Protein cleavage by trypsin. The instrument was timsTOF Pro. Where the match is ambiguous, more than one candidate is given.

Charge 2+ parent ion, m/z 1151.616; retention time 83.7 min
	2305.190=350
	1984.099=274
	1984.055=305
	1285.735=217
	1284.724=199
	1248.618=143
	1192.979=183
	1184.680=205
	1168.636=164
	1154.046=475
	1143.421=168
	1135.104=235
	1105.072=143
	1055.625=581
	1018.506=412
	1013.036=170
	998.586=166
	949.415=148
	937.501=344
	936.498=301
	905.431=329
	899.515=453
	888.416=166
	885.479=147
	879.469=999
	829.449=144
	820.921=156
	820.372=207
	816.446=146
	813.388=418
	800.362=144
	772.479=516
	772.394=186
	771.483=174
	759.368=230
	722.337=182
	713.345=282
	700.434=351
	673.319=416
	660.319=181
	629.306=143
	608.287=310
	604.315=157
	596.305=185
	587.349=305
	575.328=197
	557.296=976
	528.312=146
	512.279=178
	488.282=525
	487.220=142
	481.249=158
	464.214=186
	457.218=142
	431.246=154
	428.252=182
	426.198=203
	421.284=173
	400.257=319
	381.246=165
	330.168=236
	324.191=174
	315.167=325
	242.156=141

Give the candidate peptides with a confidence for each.
1. SLNLESNFITGAGVQALVEALR	0.99

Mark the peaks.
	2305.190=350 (?)
	1984.099=274 (?)
	1984.055=305 (?)
	1285.735=217 (y_13 13C)
	1284.724=199 (y_13)
	1248.618=143 (?)
	1192.979=183 (?)
	1184.680=205 (?)
	1168.636=164 (?)
	1154.046=475 (?)
	1143.421=168 (?)
	1135.104=235 (?)
	1105.072=143 (?)
	1055.625=581 (y_10)
	1018.506=412 (b_9)
	1013.036=170 (?)
	998.586=166 (y_9)
	949.415=148 (?)
	937.501=344 (?)
	936.498=301 (?)
	905.431=329 (b_8)
	899.515=453 (y_8)
	888.416=166 (b_8-NH3)
	885.479=147 (?)
	879.469=999 (?)
	829.449=144 (?)
	820.921=156 (?)
	820.372=207 (?)
	816.446=146 (?)
	813.388=418 (?)
	800.362=144 (?)
	772.479=516 (?)
	772.394=186 (?)
	771.483=174 (y_7)
	759.368=230 (?)
	722.337=182 (?)
	713.345=282 (?)
	700.434=351 (y_6)
	673.319=416 (?)
	660.319=181 (?)
	629.306=143 (?)
	608.287=310 (?)
	604.315=157 (?)
	596.305=185 (?)
	587.349=305 (y_5)
	575.328=197 (?)
	557.296=976 (b_5)
	528.312=146 (?)
	512.279=178 (?)
	488.282=525 (y_4)
	487.220=142 (?)
	481.249=158 (?)
	464.214=186 (?)
	457.218=142 (?)
	431.246=154 (?)
	428.252=182 (b_4)
	426.198=203 (?)
	421.284=173 (?)
	400.257=319 (a_4)
	381.246=165 (?)
	330.168=236 (internal LES)
	324.191=174 (?)
	315.167=325 (b_3)
	242.156=141 (?)

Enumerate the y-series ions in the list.
y4, y5, y6, y7, y8, y9, y10 and y13.

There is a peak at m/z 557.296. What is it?
The signal at m/z 557.296 corresponds to b_5, namely the first 5 residues (SLNLE), charge 1+.

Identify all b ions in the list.
b3, b4, b5, b8 and b9.